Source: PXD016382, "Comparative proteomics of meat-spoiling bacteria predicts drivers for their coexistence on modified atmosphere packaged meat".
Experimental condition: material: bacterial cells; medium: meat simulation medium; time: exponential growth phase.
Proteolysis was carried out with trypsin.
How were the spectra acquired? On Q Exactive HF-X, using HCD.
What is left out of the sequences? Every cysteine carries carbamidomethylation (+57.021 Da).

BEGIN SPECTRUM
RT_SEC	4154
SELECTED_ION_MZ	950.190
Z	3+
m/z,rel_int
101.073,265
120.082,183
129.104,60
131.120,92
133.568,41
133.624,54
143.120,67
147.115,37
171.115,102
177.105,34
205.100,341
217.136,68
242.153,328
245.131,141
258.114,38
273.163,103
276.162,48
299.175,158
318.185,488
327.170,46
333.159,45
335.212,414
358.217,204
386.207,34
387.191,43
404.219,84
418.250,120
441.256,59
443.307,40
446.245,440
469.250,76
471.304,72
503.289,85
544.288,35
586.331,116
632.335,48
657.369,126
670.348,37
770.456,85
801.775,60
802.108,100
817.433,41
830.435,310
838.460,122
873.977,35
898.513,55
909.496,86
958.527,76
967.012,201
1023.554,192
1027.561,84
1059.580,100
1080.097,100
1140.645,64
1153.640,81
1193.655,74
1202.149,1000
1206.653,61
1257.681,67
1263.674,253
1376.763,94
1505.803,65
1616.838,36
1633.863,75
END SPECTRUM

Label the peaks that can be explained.
147.115 y1
276.162 y2
404.219 y3
503.289 y4
632.335 y5
830.435 y7
958.527 y8
1059.580 y9
1206.653 y10
1263.674 y11
1376.763 y12
1505.803 y13
1633.863 y14
817.433 y14^2
873.977 y15^2
909.496 y16^2
967.012 y17^2
1023.554 y18^2
1080.097 y19^2
1153.640 y20^2
1202.149 y21^2
205.100 b2
318.185 b3
446.245 b4
129.104 y1-H2O
386.207 y3-H2O
387.191 y3-NH3
1616.838 y14-NH3
1193.655 y21-NH3^2
1257.681 y22-NH3^2
177.105 a2
418.250 a4
143.120 int GL-CO
171.115 int GL
217.136 int PF-CO
242.153 int LQ
245.131 int PF
258.114 int QE
299.175 int GLQ
358.217 int PFL
471.304 int PFLI
586.331 int PFLID
657.369 int PFLIDA
101.073 Imm-Q
120.082 Imm-F

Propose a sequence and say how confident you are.
1. FGLQPFLIDAIQEIGFTKPTEVQEK	0.99